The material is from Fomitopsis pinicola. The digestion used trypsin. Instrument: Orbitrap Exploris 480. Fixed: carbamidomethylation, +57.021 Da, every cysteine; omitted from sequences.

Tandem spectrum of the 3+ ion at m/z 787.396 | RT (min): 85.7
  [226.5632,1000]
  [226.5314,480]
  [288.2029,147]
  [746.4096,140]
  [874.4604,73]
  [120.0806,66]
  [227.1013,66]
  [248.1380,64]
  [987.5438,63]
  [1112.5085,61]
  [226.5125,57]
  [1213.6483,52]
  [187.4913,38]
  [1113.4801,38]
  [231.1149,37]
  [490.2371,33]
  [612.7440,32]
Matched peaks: [(288.2029, "y2"), (746.4096, "y6"), (874.4604, "y7"), (120.0806, "imm(F)"), (248.1380, "a2"), (987.5438, "y8"), (1213.6483, "y10")]
Peptide: QFFCIHGGLSPELQTLEDIR, good
Chemical formula: C105H162N28O32S; Intensity explained: 25%; Bonds covered: 5 of 19; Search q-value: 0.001; Source protein: Serine/threonine-protein phosphatase (FOMPIDRAFT_73079, S8EKY3); Stretches of unproven order: Q1-S10, P11-E12, T15-D18, I19-R20